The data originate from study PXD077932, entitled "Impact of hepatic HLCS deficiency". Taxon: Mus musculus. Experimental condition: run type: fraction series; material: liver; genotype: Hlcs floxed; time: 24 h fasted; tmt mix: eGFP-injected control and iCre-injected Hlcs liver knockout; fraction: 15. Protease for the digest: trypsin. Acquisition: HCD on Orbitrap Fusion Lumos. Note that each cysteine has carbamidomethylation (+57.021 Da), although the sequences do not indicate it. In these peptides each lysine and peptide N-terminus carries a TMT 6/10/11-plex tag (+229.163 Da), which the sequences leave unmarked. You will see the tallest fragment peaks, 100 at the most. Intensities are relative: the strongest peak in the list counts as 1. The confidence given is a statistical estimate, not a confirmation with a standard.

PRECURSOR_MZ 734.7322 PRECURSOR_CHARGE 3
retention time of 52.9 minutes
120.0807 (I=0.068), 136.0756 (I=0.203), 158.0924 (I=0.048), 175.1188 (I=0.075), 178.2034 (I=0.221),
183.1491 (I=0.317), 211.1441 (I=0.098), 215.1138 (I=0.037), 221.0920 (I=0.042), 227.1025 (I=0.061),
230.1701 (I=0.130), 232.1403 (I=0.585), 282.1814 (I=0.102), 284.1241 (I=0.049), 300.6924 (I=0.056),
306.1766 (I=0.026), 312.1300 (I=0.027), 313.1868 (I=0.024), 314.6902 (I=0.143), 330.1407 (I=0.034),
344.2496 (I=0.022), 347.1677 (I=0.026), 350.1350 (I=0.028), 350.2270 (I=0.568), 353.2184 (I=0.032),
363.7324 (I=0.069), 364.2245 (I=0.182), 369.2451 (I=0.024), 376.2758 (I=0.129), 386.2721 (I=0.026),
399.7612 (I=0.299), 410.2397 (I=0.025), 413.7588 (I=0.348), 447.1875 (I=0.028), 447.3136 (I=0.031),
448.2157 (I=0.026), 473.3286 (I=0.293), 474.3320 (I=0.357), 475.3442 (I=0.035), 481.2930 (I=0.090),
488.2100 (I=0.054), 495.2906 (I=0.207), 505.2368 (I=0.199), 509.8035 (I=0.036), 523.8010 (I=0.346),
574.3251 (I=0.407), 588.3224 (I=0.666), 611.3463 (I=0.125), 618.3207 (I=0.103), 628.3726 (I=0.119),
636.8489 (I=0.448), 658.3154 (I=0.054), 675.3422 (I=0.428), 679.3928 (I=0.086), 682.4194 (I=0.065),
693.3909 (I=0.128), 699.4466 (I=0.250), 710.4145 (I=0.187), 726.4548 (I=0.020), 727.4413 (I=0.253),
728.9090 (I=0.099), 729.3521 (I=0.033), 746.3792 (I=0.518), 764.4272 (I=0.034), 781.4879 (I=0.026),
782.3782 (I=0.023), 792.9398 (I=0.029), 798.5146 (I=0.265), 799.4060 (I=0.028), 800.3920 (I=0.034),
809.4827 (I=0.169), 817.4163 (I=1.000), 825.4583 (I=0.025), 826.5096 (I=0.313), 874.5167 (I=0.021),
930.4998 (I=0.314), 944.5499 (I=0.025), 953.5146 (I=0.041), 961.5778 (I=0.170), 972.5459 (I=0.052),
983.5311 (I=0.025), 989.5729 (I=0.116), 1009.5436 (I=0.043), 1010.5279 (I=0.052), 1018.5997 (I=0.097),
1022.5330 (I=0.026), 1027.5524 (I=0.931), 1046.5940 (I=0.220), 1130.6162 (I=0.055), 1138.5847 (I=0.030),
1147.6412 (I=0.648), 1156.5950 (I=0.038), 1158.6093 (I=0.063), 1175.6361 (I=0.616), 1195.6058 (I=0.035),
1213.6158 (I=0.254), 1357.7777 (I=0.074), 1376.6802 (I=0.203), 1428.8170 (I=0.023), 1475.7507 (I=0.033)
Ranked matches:
* RAGNVVYGEPIAAGLGTDGR: 99%
Mods: only the fixed ones; Formula: C92[13C]4H157N28[15N]O30; Theoretical neutral mass: 2201.1756 Da; Bond coverage: 17 of 19; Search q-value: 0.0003; Source protein: Dihydropyrimidinase (Dpys, Q9EQF5); Protein positions: 263-282; Order not shown by the fragments: A2-N4
Ion assignments: 175.1188 (y1), 232.1403 (y2), 347.1677 (y3), 448.2157 (y4), 505.2368 (y5), 618.3207 (y6), 675.3422 (y7), 746.3792 (y8), 817.4163 (y9), 930.4998 (y10), 1027.5524 (y11), 1156.5950 (y12), 1213.6158 (y13), 1376.6802 (y14), 1475.7507 (y15), 386.2721 (b1), 628.3726 (b4), 314.6902 (b4++), 727.4413 (b5), 364.2245 (b5++), 826.5096 (b6), 413.7588 (b6++), 989.5729 (b7), 495.2906 (b7++), 1046.5940 (b8), 523.8010 (b8++), 1175.6361 (b9), 588.3224 (b9++), 636.8489 (b10++), 693.3909 (b11++), 728.9090 (b12++), 764.4272 (b13++), 792.9398 (b14++), 158.0924 (y1-NH3), 215.1138 (y2-NH3), 330.1407 (y3-NH3), 488.2100 (y5-NH3), 658.3154 (y7-NH3), 729.3521 (y8-NH3), 799.4060 (y9-H2O), 800.3920 (y9-NH3), 1009.5436 (y11-H2O), 1010.5279 (y11-NH3), 1138.5847 (y12-H2O), 1195.6058 (y13-H2O), 611.3463 (b4-NH3), 306.1766 (b4-NH3++), 710.4145 (b5-NH3), 809.4827 (b6-NH3), 972.5459 (b7-NH3), 1158.6093 (b9-NH3), 699.4466 (a5), 798.5146 (a6), 961.5778 (a7), 1018.5997 (a8), 1147.6412 (a9), 183.1491 (internal PI-CO), 211.1441 (internal PI), 221.0920 (internal YG), 227.1025 (internal EP), 282.1814 (internal PIA), 284.1241 (internal GEP), 313.1868 (internal NVV), 350.1350 (internal YGE), 353.2184 (internal PIAA), 410.2397 (internal PIAAG), 447.1875 (internal YGEP), 136.0756 (imm(Y)), 230.1701 (intact tag)